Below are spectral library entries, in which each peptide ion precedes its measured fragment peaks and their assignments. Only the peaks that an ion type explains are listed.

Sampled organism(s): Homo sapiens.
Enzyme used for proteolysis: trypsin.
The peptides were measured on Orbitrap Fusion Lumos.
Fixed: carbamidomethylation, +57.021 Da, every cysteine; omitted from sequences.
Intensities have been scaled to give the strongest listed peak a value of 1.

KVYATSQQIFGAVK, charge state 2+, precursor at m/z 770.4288
130.085: 0.23 <y1-NH3>; 136.074: 0.35 <imm. Y>; 147.111: 0.37 <y1>; 200.175: 0.17 <a2>;
207.111: 0.15 <internal YA-CO>; 210.158: 0.20 <b2-H2O>; 211.143: 0.12 <b2-NH3>; 228.168: 0.28 <b2>;
235.107: 0.17 <internal YA>; 235.141: 0.10 <internal VY-CO>; 246.179: 0.29 <y2>; 263.138: 0.12 <internal VY>;
344.153: 0.10 <internal SQQ>; 363.236: 0.11 <a3>; 373.220: 0.14 <b3-H2O>; 374.236: 0.35 <y4>;
391.232: 0.14 <b3>; 434.273: 0.14 <a4>; 462.266: 0.11 <b4>; 510.277: 0.09 <b9++>;
521.302: 0.72 <y5>; 563.317: 0.15 <b5>; 634.383: 0.27 <y6>; 745.417: 0.09 <y7-NH3>;
761.907: 0.12 <precursor-NH3++>; 762.431: 0.24 <y7>; 890.497: 0.13 <y8>; 906.455: 0.21 <b8>;
977.525: 0.51 <y9>; 1019.534: 0.21 <b9>; 1078.568: 0.66 <y10>; 1149.604: 0.59 <y11>;
1294.661: 0.24 <b12>; 1312.668: 1.00 <y12>; 1394.732: 0.12 <y13-NH3>; 1411.724: 0.26 <y13>;
1412.724: 0.29 <y13 isotope>
Conf.: 99%

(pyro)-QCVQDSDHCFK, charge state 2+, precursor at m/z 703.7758
129.102: 0.15 <y1-H2O>; 130.086: 0.08 <y1-NH3>; 147.112: 0.11 <y1>; 228.134: 0.15 <internal VQ>;
244.075: 0.25 <a2>; 272.070: 1.00 <b2>; 294.182: 0.09 <y2>; 298.096: 0.06 <internal HC>;
343.145: 0.17 <a3>; 371.139: 0.33 <b3>; 388.166: 0.06 <y6-H2O++>; 454.211: 0.25 <y3>;
509.707: 0.14 <y8-H2O++>; 510.199: 0.22 <y8-NH3++>; 518.711: 0.12 <y8++>; 591.271: 0.38 <y4>;
614.226: 0.06 <b5>; 706.300: 0.15 <y5>; 775.324: 0.07 <y6-H2O>; 793.327: 0.43 <y6>;
890.347: 0.15 <y7-H2O>; 908.355: 0.72 <y7>; 953.338: 0.07 <b8>; 1018.394: 0.11 <y8-H2O>;
1019.386: 0.45 <y8-NH3>; 1036.411: 0.27 <y8>; 1113.361: 0.07 <b9>; 1135.480: 0.12 <y9>
Conf.: 99%